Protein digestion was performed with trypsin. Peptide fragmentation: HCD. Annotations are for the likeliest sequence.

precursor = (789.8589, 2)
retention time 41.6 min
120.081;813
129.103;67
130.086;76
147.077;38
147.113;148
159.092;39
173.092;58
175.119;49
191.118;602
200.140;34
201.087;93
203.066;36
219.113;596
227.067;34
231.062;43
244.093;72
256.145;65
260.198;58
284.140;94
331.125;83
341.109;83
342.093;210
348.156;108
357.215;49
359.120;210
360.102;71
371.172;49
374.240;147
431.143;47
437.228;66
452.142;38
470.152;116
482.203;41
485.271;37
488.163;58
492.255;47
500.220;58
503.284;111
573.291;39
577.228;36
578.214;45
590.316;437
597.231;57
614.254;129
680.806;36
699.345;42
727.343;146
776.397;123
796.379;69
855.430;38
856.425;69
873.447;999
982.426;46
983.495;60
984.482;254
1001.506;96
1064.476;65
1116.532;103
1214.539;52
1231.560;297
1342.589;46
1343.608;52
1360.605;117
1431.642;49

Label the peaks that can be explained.
147.113 -> y1, 260.198 -> y2, 374.240 -> y3, 503.284 -> y4, 590.316 -> y5, 776.397 -> y6, 873.447 -> y7, 437.228 -> y7++, 1001.506 -> y8, 1116.532 -> y9, 1231.560 -> y10, 1360.605 -> y11, 680.806 -> y11++, 1431.642 -> y12, 219.113 -> b2, 348.156 -> b3, 578.214 -> b5, 129.103 -> y1-H2O, 130.086 -> y1-NH3, 357.215 -> y3-NH3, 485.271 -> y4-H2O, 573.291 -> y5-NH3, 855.430 -> y7-H2O, 856.425 -> y7-NH3, 983.495 -> y8-H2O, 984.482 -> y8-NH3, 492.255 -> y8-H2O++, 1214.539 -> y10-NH3, 1342.589 -> y11-H2O, 191.118 -> a2, 173.092 -> internal AE-CO, 201.087 -> internal AE, 203.066 -> internal N[Deamidated]D-CO, 231.062 -> internal N[Deamidated]D, 244.093 -> internal DQ, 256.145 -> internal PW-CO, 284.140 -> internal PW, 331.125 -> internal SEN, 342.093 -> internal EN[Deamidated]D-H2O, 359.120 -> internal N[Deamidated]DQ, 360.102 -> internal EN[Deamidated]D, 371.172 -> internal PWS, 431.143 -> internal AEN[Deamidated]D, 488.163 -> internal EN[Deamidated]DQ, 614.254 -> internal PWSEN, 727.343 -> internal PWSENI, 120.081 -> immonium F, 159.092 -> immonium W

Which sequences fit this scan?
FAEN[Deamidated]DQPWSENIK
Probability correct: 99%
Competing matches: none found

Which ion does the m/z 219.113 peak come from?
m/z 219.113 is labelled b2, which refers to the first 2 residues (FA), charge 1+.

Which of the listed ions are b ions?
b2, b3 and b5.

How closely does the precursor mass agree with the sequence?
Calculated m/z 789.8572 implies an error of +2.2 ppm.